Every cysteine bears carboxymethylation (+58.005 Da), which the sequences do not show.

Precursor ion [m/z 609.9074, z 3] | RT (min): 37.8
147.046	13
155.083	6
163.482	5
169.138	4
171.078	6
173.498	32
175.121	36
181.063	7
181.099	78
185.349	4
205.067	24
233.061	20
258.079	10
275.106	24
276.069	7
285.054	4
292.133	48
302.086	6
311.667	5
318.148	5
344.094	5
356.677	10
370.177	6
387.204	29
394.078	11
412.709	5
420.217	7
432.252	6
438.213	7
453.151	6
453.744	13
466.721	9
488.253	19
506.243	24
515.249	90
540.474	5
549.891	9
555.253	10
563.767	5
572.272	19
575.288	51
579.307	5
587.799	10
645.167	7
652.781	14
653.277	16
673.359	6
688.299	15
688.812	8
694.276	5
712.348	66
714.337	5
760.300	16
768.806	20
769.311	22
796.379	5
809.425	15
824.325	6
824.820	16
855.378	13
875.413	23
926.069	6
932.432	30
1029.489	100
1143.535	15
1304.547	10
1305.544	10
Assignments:
  155.083 internal PG
  175.121 y1
  205.067 internal CA-CO
  233.061 internal CA
  275.106 b2-NH3
  276.069 internal CN
  292.133 b2
  318.148 internal PGY
  356.677 y6++
  370.177 y3-NH3
  387.204 y3
  394.078 internal CAC
  438.213 y7++
  453.151 b3
  466.721 y8++
  488.253 y4
  506.243 y9-H2O++
  515.249 y9++
  572.272 y10++
  575.288 y5
  652.781 y11++
  653.277 y11++ isotope
  688.299 y12++
  712.348 y6
  760.300 y13-NH3++
  768.806 y13++
  769.311 y13++ isotope
  824.325 y14-NH3++
  875.413 y7
  932.432 y8
  1029.489 y9
  1143.535 y10
  1304.547 y11
  1305.544 y11 isotope
Hits:
1) YQCACNPGYHSTPDR (prob. 99%)
Modified residues: only the fixed ones; Molecular formula: C75H106N22O28S2; Matched intensity: 70%; Cleavages seen: 12 of 14; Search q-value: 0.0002; Neutral mass: 1826.700 Da

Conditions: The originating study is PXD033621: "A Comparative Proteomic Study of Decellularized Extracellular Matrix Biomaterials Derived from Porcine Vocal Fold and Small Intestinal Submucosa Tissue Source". Species: Sus scrofa. The sample: material: small intestinal submucosa; treatment: decellularized (commercial). The proteins had been digested by trypsin. Instrument for these spectra: Orbitrap Fusion.